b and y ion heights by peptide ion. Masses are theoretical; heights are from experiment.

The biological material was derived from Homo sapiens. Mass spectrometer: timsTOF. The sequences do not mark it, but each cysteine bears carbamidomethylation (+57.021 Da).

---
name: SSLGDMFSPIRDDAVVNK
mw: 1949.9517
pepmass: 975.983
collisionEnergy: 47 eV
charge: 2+
MZ: [459.29, 645.36, 738.31, 1029.57, 1126.62, 1591.74, 1690.81]
rel_int: [100, 84, 81, 35, 51, 29, 68]
ion: ["y4", "y6", "b7", "y9", "y10", "b15", "b16"]

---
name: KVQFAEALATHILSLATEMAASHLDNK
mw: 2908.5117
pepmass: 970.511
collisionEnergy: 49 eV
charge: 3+
MZ: [574.33, 598.82, 626.33, 655.37, 703.38, 755.42, 774.41, 855.43, 898.01, 1059.58, 1216.56, 1400.68]
rel_int: [61, 100, 47, 60, 40, 62, 15, 15, 38, 24, 51, 23]
ion: ["b5", "b11²⁺", "y5", "b12²⁺", "b6", "b14²⁺", "b7", "y8", "b17²⁺", "b10", "y11", "y13"]

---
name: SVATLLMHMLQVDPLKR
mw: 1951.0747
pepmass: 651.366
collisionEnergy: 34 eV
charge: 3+
MZ: [258.14, 416.30, 513.35, 613.33, 618.85, 628.38, 684.37, 727.45, 740.91, 797.45, 847.98, 853.46, 855.50, 883.49, 968.59, 984.50, 1099.63, 1236.69]
rel_int: [27, 33, 100, 23, 31, 38, 27, 14, 48, 30, 80, 18, 42, 48, 4, 8, 30, 19]
ion: ["b3", "y3", "y4", "b11²⁺", "y10²⁺", "y5", "y11²⁺", "y6", "y12²⁺", "y13²⁺", "y14²⁺", "b8", "y7", "y15²⁺", "y8", "b9", "y9", "y10"]

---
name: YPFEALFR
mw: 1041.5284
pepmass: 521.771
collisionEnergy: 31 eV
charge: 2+
MZ: [322.19, 506.31, 635.35, 782.42, 879.47]
rel_int: [100, 40, 61, 27, 60]
ion: ["y2", "y4", "y5", "y6", "y7"]

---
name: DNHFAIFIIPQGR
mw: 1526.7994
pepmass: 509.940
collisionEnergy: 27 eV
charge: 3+
MZ: [360.20, 367.14, 457.25, 514.20, 570.34, 585.24, 683.42, 698.33, 830.49, 845.39, 958.48, 1071.56]
rel_int: [10, 52, 100, 61, 20, 65, 68, 48, 68, 72, 18, 20]
ion: ["y3", "b3", "y4", "b4", "y5", "b5", "y6", "b6", "y7", "b7", "b8", "b9"]

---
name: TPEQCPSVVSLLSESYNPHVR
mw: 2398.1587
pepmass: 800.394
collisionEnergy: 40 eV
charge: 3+
MZ: [254.65, 274.19, 328.15, 393.21, 411.25, 436.72, 456.21, 501.24, 508.30, 544.76, 601.30, 616.24, 622.34, 657.84, 701.36, 713.29, 750.89, 785.41, 800.32, 800.43, 843.94, 872.44, 892.47, 899.39, 972.49, 998.46, 1001.48, 1036.52, 1063.50, 1085.49, 1088.51, 1113.03, 1149.56, 1198.58, 1201.60, 1311.66, 1314.68, 1401.71, 1500.78, 1599.85]
rel_int: [3, 11, 18, 14, 14, 26, 36, 19, 100, 31, 15, 40, 33, 17, 18, 5, 10, 64, 30, 13, 11, 64, 15, 67, 10, 28, 56, 17, 7, 30, 79, 9, 10, 10, 34, 9, 10, 8, 6, 6]
ion: ["y4²⁺", "y2", "b3", "y6²⁺", "y3", "y7²⁺", "b4", "y8²⁺", "y4", "y9²⁺", "y10²⁺", "b5", "y5", "y11²⁺", "y12²⁺", "b6", "y13²⁺", "y6", "b7", "y14²⁺", "y15²⁺", "y7", "y16²⁺", "b8", "y17²⁺", "b9", "y8", "y18²⁺", "b19²⁺", "b10", "y9", "b20²⁺", "y20²⁺", "b11", "y10", "b12", "y11", "y12", "y13", "y14"]

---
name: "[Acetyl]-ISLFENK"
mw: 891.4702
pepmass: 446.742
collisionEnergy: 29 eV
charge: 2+
MZ: [261.16, 356.22, 390.20, 503.29, 537.27, 632.33, 650.35]
rel_int: [52, 56, 34, 23, 50, 100, 72]
ion: ["y2", "b3", "y3", "b4", "y4", "b5", "y5"]

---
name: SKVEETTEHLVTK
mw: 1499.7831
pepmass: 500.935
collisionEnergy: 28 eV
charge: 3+
MZ: [248.16, 315.20, 347.23, 414.23, 460.31, 464.76, 521.25, 529.28, 573.29, 577.79, 593.80, 597.37, 627.32, 643.34, 674.34, 726.41, 827.46, 904.43, 928.51, 1057.55, 1186.59]
rel_int: [65, 7, 35, 100, 24, 85, 54, 62, 30, 46, 64, 82, 75, 98, 35, 90, 57, 51, 62, 37, 15]
ion: ["y2", "b3", "y3", "y7²⁺", "y4", "y8²⁺", "b9²⁺", "y9²⁺", "b5", "b10²⁺", "y10²⁺", "y5", "b11²⁺", "y11²⁺", "b6", "y6", "y7", "b8", "y8", "y9", "y10"]

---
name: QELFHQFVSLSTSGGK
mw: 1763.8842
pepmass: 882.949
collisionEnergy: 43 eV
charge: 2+
MZ: [371.19, 449.24, 518.26, 536.27, 649.35, 655.32, 736.38, 783.38, 835.45, 930.45, 982.52, 1029.52, 1110.58, 1116.55, 1229.63, 1247.64]
rel_int: [95, 44, 77, 30, 37, 21, 74, 61, 91, 35, 100, 41, 51, 63, 30, 32]
ion: ["b3", "y5", "b4", "y6", "y7", "b5", "y8", "b6", "y9", "b7", "y10", "b8", "y11", "b9", "b10", "y12"]

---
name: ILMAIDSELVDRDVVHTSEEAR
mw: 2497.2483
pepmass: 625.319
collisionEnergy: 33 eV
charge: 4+
MZ: [246.16, 358.22, 415.19, 429.25, 504.24, 591.27, 649.83, 692.32, 707.34, 756.87, 813.42, 829.38, 921.45, 928.45, 978.97, 1035.51, 1062.54, 1071.03, 1142.54]
rel_int: [28, 39, 44, 29, 29, 84, 10, 43, 45, 47, 44, 29, 49, 36, 100, 48, 38, 36, 26]
ion: ["y2", "b3", "y7²⁺", "b4", "y4", "y5", "y11²⁺", "y6", "y12²⁺", "y13²⁺", "y14²⁺", "y7", "y16²⁺", "y8", "y17²⁺", "y18²⁺", "b19²⁺", "y19²⁺", "y10"]